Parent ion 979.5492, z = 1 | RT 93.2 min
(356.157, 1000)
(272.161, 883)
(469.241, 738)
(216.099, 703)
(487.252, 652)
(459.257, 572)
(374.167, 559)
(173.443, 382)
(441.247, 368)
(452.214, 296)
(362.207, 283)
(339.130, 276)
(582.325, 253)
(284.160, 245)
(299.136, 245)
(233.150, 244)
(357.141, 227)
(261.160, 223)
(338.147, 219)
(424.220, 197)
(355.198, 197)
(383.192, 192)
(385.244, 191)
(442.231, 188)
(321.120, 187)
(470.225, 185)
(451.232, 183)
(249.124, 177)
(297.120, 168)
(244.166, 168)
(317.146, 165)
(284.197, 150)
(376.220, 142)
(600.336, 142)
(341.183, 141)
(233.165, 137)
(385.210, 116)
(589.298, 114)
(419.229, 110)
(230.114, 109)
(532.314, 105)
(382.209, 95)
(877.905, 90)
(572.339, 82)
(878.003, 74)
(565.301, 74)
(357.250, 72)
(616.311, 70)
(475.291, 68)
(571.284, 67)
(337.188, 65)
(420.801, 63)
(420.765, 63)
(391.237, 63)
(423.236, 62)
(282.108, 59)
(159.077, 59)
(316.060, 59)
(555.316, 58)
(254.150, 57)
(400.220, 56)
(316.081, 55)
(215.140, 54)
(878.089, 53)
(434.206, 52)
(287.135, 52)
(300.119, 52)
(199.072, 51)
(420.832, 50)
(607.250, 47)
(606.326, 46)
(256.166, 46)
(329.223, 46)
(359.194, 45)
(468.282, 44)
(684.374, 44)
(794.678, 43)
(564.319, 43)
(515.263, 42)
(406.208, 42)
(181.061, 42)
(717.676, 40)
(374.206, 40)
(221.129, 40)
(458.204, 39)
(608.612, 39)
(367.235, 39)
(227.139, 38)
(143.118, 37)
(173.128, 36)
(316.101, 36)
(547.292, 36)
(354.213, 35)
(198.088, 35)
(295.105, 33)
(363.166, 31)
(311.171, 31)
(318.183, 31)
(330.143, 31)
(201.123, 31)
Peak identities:
233.15: y2
216.10: b2
317.15: b3
374.17: b4
487.25: b5
600.34: b6
215.14: y2-H2O
362.21: y3-H2O
475.29: y4-H2O
356.16: b4-H2O
357.14: b4-NH3
469.24: b5-H2O
470.23: b5-NH3
582.33: b6-H2O
459.26: a5
572.34: a6
254.15: internal-TGI-H2O
272.16: internal-TGI
284.20: internal-GII
287.14: internal-QTG
385.24: internal-TGII
400.22: internal-QTGI
What it could be: {"SQTGIIFTL": "secure"}
Mods: none | Precursor error: +3.4 ppm | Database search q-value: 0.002 | Precursor neutral mass: 978.542 Da | Stretches of unproven order: S1-Q2, T8-L9

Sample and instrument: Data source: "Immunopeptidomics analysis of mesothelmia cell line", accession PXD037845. The material is from Homo sapiens. Protease digestion: not performed. Spectrometer: Orbitrap Fusion.